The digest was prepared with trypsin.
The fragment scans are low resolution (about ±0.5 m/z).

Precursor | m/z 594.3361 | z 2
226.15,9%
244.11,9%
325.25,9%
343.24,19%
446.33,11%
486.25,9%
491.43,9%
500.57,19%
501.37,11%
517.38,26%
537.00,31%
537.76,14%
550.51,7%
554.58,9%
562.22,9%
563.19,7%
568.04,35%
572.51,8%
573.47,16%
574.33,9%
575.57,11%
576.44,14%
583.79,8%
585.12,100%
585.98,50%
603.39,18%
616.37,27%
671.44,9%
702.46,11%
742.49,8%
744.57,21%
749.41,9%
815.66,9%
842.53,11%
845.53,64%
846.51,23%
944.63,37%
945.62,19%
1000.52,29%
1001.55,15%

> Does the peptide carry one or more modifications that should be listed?
No, there is none to report.

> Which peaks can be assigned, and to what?
226.15	b_2-H2O
244.11	b_2
325.25	b_3-H2O
343.24	b_3
446.33	y_4
517.38	y_5
537.00	y_10++
572.51	b_5
585.12	parent-H2O++
616.37	y_6
671.44	b_6
742.49	b_7
744.57	y_7
845.53	y_8
846.51	y_8 iso1
944.63	y_9
945.62	y_9 iso1

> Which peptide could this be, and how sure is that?
DKVTQVASLAR
ID confidence: very strong, 99%

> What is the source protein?
Uncharacterized protein (CHLRE_07g316400v5, A0A2K3DIQ3), residues 293 to 303.

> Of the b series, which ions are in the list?
b2, b3, b5, b6 and b7.

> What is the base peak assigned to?
The identity of the m/z 585.12 peak is parent-H2O++: the whole peptide after loss of water.

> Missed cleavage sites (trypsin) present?
Cleavage did not occur after K2; the total is 1.